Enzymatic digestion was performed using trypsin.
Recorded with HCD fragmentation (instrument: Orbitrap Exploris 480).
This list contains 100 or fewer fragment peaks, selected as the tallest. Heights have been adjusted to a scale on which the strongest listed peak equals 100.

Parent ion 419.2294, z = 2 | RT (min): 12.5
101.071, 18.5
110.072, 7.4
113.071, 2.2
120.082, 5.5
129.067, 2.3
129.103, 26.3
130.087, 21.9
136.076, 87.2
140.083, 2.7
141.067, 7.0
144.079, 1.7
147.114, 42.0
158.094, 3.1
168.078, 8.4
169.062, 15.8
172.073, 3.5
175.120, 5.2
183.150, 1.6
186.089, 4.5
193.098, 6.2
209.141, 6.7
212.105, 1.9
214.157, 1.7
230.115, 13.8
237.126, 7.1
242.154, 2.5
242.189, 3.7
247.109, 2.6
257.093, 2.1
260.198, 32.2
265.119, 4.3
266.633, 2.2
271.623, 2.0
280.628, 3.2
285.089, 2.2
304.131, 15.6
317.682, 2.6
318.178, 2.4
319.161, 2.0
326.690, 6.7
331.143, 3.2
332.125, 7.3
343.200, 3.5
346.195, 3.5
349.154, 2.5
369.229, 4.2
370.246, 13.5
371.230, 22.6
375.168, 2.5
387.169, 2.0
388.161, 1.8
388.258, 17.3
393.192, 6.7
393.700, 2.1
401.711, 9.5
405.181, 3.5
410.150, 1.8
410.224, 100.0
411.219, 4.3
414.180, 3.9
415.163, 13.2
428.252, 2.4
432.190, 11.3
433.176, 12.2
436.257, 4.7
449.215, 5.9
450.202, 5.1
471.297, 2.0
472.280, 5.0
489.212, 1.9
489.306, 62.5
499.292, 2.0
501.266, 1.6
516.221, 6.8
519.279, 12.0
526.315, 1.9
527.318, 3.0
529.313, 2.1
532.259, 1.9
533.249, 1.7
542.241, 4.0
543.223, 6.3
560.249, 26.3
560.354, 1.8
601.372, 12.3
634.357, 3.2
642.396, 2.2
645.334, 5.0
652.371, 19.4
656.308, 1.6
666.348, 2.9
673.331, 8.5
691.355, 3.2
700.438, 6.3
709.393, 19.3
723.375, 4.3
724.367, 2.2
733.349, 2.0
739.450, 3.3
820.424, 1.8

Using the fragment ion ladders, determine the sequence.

The precursor ion at m/z 419.2294 carries charge 2+, so its neutral mass is 836.444 Da.

The y series goes from the C-terminus, and its starting value is water plus a proton (19.018):
y1 147.114: +128.096 = K
y2 260.198: +113.084 = L/I
y3 388.258: +128.060 = Q
y4 489.306: +101.048 = T
y5 652.371: +163.065 = Y
y6 709.393: +57.022 = G
What is left from the last y ion to MH+: 128.06 = Q

Beginning at a proton (1.007), read the b ions from the N-terminus:
b2 186.089: +185.082 = maybe A + N, or G + Q; order not shown
b3 349.154: +163.065 = Y
b4 450.202: +101.048 = T
End of the b ladder to MH+ - H2O: 369.24 = an open gap

Peptide matched to the spectrum: QGYTQLK, computed mass 836.439 Da. The steps do not tell L from I, so the letters chosen there are not shown by the ladders.

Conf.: firm
Fragment matches: 147.114: y1, 260.198: y2, 388.258: y3, 489.306: y4, 652.371: y5, 326.690: y5^2, 709.393: y6, 186.089: b2, 349.154: b3, 450.202: b4, 129.103: y1-H2O, 130.087: y1-NH3, 242.189: y2-H2O, 370.246: y3-H2O, 371.230: y3-NH3, 471.297: y4-H2O, 472.280: y4-NH3, 634.357: y5-H2O, 317.682: y5-H2O^2, 318.178: y5-NH3^2, 346.195: y6-H2O^2, 168.078: b2-H2O, 169.062: b2-NH3, 331.143: b3-H2O, 332.125: b3-NH3, 432.190: b4-H2O, 433.176: b4-NH3, 560.249: b5-H2O, 673.331: b6-H2O, 101.071: a1, 158.094: a2, 410.224: precursor-H2O^2, 212.105: int. TQ-H2O, 230.115: int. TQ, 237.126: int. YT-CO, 247.109: int. YT-H2O, 265.119: int. YT, 343.200: int. TQL, 136.076: imm(Y)